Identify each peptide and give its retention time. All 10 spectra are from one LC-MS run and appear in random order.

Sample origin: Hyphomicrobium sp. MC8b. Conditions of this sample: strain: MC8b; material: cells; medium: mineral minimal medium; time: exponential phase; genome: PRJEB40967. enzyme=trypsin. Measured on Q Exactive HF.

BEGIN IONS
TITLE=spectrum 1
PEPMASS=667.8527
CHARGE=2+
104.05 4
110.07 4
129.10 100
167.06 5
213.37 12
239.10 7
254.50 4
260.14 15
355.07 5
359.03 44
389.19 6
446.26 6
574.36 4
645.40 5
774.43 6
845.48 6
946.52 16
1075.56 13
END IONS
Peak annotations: 104.05 imm. M; 129.10 y1-H2O; 260.14 b2; 389.19 b3; 446.26 y4; 574.36 y5; 645.40 y6; 774.43 y7; 845.48 y8; 946.52 y9; 1075.56 y10
Candidate: MKETAEAKLGEK
Assignment confidence: very strong, 99%
Close rivals: none
Recorded at 9.9 min

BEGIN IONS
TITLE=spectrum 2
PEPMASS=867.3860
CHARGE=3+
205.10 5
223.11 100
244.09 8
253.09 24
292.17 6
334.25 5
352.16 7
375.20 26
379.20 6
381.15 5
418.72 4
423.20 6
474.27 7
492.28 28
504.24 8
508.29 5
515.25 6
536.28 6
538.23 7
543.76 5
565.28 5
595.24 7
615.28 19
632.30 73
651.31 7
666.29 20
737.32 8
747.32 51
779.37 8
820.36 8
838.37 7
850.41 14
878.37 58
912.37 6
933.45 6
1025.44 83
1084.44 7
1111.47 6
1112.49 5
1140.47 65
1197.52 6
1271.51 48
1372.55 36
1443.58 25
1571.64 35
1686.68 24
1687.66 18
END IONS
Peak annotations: 223.11 a2; 244.09 internal DQ; 253.09 internal HD; 292.17 internal YK; 352.16 internal VHD; 375.20 y3; 379.20 b3; 381.15 internal HDGA; 423.20 internal GEVH; 474.27 b4-H2O; 492.28 b4; 504.24 y4; 515.25 b9 2+; 543.76 b10 2+; 615.28 y5-NH3; 632.30 y5; 747.32 y6; 838.37 y22 3+; 878.37 y7; 912.37 y16 2+; 1025.44 y8; 1111.47 y20 2+; 1140.47 y9; 1271.51 y10; 1372.55 y11; 1443.58 y12; 1571.64 y14; 1686.68 y15
Candidate: SYKIGEVHDGAATMDFMDQEAER
Assignment confidence: very strong, 99%
Close rivals: none
Recorded at 54.4 min

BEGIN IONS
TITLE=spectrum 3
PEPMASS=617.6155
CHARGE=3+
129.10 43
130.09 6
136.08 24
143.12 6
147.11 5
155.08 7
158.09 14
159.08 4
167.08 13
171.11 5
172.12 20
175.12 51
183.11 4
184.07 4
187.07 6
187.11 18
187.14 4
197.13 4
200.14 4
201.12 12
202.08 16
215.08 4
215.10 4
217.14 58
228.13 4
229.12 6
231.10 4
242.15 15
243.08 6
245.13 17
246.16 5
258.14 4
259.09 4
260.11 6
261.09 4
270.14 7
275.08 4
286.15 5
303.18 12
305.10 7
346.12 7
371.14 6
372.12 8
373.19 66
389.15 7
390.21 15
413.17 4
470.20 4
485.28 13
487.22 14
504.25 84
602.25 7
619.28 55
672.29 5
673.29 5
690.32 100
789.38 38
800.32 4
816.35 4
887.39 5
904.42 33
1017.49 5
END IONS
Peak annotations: 143.12 internal VA-CO; 158.09 y1-NH3; 159.08 internal AD-CO; 171.11 internal VA; 175.12 y1; 184.07 internal SN-H2O; 187.07 internal AD; 187.11 internal DV-CO; 200.14 internal NL-CO; 201.12 internal LD-CO; 202.08 internal SN; 215.10 internal DV; 217.14 a2; 228.13 internal NL; 229.12 internal LD; 242.15 internal IQ; 243.08 internal ME-H2O; 245.13 b2; 246.16 y2; 260.11 internal QM; 261.09 internal ME; 286.15 y3-NH3; 303.18 y3; 371.14 internal QME-H2O; 373.19 b3; 389.15 internal QME; 390.21 y4; 487.22 y5-NH3; 504.25 y5; 602.25 y6-NH3; 619.28 y6; 673.29 y7-NH3; 690.32 y7; 789.38 y8; 887.39 y9-NH3; 904.42 y9; 1017.49 y10
Candidate: MIQMESNLDVADNSGAR
Assignment confidence: very strong, 99%
Close rivals: none
Recorded at 54.3 min

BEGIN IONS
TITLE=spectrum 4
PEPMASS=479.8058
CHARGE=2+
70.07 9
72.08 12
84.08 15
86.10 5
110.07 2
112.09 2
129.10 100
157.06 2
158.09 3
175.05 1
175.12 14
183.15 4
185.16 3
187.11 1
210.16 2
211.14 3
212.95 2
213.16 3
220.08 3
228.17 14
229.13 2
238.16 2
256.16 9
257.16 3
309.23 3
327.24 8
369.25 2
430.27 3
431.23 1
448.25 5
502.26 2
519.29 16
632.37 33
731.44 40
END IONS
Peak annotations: 72.08 imm. V; 84.08 imm. K-NH3; 86.10 imm. L/I; 112.09 imm. R-NH3; 158.09 y1-NH3; 175.12 y1; 185.16 internal VI-CO; 187.11 internal SV; 210.16 b2-H2O; 211.14 b2-NH3; 213.16 internal VI; 228.17 b2; 257.16 y2-NH3; 309.23 b3-H2O; 327.24 b3; 430.27 y8 2+; 431.23 y4-NH3; 448.25 y4; 502.26 y5-NH3; 519.29 y5; 632.37 y6; 731.44 y7
Candidate: VKVIASSVR
Assignment confidence: very strong, 99%
Close rivals: none
Recorded at 15.5 min

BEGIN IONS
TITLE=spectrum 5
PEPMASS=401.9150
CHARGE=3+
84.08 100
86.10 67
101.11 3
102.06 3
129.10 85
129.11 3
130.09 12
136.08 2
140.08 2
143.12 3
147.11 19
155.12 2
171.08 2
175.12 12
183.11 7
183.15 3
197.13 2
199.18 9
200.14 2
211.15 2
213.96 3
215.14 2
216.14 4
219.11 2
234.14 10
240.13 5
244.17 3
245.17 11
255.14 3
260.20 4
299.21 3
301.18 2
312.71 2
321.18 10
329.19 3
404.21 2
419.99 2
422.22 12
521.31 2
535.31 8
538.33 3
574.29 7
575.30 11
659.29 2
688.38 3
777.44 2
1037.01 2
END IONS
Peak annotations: 84.08 imm. K-NH3; 86.10 imm. L/I; 101.11 a1; 102.06 imm. E; 129.10 y1-H2O; 130.09 y1-NH3; 147.11 y1; 183.11 b2-NH3; 200.14 b2; 216.14 y2-H2O; 234.14 y2; 299.21 b3; 321.18 y3; 404.21 y4-H2O; 422.22 y4; 535.31 y5; 777.44 y7
Candidate: KAVKEILTSSK
Assignment confidence: very strong, 99%
Close rivals: none
Recorded at 12.6 min

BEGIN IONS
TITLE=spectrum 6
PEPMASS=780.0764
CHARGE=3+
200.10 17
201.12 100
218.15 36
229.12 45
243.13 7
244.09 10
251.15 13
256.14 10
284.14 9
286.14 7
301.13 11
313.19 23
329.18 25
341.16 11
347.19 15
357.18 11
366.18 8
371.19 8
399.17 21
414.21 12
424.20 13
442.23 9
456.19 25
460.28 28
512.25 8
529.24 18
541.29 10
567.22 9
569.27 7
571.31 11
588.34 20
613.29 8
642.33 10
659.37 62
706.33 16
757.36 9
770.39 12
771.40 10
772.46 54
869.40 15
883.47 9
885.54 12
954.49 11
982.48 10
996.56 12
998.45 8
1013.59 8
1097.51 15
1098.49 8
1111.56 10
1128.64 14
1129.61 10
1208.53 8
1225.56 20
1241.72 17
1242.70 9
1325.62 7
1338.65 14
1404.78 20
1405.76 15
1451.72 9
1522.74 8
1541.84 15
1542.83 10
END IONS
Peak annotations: 200.10 internal AQ; 201.12 a2; 218.15 y2; 229.12 b2; 243.13 internal LE; 244.09 internal DQ; 251.15 internal IH; 256.14 internal PW-CO; 284.14 internal PW; 286.14 b3; 301.13 internal HY; 313.19 internal LAQ; 329.18 y3-H2O; 341.16 internal GPW; 347.19 y3; 357.18 internal LDQ; 366.18 internal DIH; 371.19 internal QLE; 399.17 internal PWD; 414.21 internal IHY; 456.19 internal GPWD; 460.28 y4; 512.25 internal PWDI; 529.24 internal DIHY; 569.27 b5; 571.31 y5-NH3; 588.34 y5; 659.37 y6; 772.46 y7; 885.54 y8; 996.56 y9-NH3; 1097.51 b9; 1111.56 y19-NH3 2+; 1128.64 y10; 1241.72 y11; 1325.62 b11; 1404.78 y12; 1541.84 y13
Candidate: VEGPWDIHYLDQLLAQLEAK
Assignment confidence: very strong, 99%
Close rivals: none
Recorded at 89.0 min

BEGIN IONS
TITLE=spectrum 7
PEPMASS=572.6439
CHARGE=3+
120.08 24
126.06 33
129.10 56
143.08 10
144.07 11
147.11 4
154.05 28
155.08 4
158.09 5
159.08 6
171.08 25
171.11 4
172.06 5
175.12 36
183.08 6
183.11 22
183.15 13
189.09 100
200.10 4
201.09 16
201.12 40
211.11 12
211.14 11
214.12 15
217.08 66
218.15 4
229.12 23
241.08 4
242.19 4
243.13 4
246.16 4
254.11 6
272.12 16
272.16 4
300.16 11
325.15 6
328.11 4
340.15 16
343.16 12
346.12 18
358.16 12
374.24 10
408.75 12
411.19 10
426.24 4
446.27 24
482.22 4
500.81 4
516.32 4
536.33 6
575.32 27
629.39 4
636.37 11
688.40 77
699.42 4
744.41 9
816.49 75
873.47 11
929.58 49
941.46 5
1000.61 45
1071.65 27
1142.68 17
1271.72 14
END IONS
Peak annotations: 143.08 internal AA; 158.09 y1-NH3; 175.12 y1; 183.08 internal EA-H2O; 189.09 a2; 201.09 internal EA; 201.12 internal EV-CO; 211.11 internal EV-H2O; 214.12 internal AAA; 217.08 b2; 229.12 internal EV; 242.19 internal LK; 254.11 internal EAA-H2O; 272.12 internal EAA; 300.16 internal VEA; 328.11 b3-H2O; 340.15 internal EEV-H2O; 343.16 internal EAAA; 346.12 b3; 358.16 internal EEV; 408.75 y7 2+; 500.81 y9 2+; 536.33 y10 2+; 575.32 y5; 636.37 y12 2+; 688.40 y6; 816.49 y7; 929.58 y8; 1000.61 y9; 1071.65 y10; 1142.68 y11; 1271.72 y12
Candidate: SEEVEAAALKLDSVVR
Assignment confidence: very strong, 99%
Close rivals: none
Recorded at 59.3 min

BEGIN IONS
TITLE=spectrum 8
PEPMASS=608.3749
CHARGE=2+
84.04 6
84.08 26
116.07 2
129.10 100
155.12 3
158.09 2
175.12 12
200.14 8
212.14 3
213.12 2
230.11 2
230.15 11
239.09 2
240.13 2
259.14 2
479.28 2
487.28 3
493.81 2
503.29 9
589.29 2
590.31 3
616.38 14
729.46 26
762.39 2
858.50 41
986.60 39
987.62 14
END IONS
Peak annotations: 84.04 imm. E-H2O; 84.08 imm. K-NH3; 158.09 y1-NH3; 175.12 y1; 212.14 b2-H2O; 213.12 b2-NH3; 230.15 b2; 259.14 y2-NH3; 487.28 b4; 493.81 y8 2+; 503.29 y4; 616.38 y5; 729.46 y6; 858.50 y7; 986.60 y8
Candidate: TKKEILNLTR
Assignment confidence: very strong, 99%
Close rivals: none
Recorded at 19.5 min

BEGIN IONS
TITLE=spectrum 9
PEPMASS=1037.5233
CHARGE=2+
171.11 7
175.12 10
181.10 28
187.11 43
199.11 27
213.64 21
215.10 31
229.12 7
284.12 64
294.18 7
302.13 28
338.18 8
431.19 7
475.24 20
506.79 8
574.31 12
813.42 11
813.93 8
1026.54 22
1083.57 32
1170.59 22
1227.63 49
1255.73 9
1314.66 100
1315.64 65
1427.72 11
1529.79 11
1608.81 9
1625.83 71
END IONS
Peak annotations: 171.11 internal PT-CO; 175.12 y1; 181.10 internal PT-H2O; 187.11 a2; 199.11 internal PT; 215.10 b2; 284.12 b3-H2O; 302.13 b3; 338.18 y2; 431.19 b4-H2O; 475.24 y3; 574.31 y4; 813.42 y16 2+; 1026.54 y9; 1083.57 y10; 1170.59 y11; 1227.63 y12; 1314.66 y13; 1427.72 y14; 1608.81 y16-NH3; 1625.83 y16
Candidate: DVSFPTISGSGPNGAIVHYR
Assignment confidence: very strong, 99%
Close rivals: none
Recorded at 65.7 min

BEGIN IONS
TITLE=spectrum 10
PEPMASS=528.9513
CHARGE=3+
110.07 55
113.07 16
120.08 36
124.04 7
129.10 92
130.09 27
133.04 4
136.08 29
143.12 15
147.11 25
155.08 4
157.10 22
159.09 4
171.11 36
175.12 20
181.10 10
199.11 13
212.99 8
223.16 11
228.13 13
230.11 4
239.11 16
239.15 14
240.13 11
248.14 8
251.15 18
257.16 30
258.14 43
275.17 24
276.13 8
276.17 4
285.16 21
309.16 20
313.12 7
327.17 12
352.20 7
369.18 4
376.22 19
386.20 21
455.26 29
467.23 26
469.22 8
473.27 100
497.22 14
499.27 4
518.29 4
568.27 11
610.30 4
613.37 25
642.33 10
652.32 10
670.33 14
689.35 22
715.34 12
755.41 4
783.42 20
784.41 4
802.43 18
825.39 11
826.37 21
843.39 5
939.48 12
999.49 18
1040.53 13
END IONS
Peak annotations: 110.07 imm. H; 120.08 imm. F; 129.10 y1-H2O; 130.09 y1-NH3; 143.12 a2; 147.11 y1; 157.10 internal GV; 171.11 b2; 181.10 internal PT-H2O; 199.11 internal PT; 223.16 internal HI-CO; 228.13 y4-H2O 2+; 230.11 internal TQ; 239.11 internal TH; 248.14 internal QF-CO; 251.15 internal HI; 257.16 y2-H2O; 258.14 y2-NH3; 275.17 y2; 276.13 internal QF; 285.16 internal GVQ; 309.16 internal PTQ-H2O; 327.17 internal PTQ; 352.20 internal THI; 376.22 y3; 455.26 y4-H2O; 467.23 internal HITD; 473.27 y4; 499.27 internal FTHI; 689.35 y6; 755.41 a7; 783.42 b7; 784.41 y7-H2O; 802.43 y7; 939.48 y8; 1040.53 y9
Candidate: IGVQFTHITDPTQK
Assignment confidence: very strong, 99%
Close rivals: none
Recorded at 47.7 min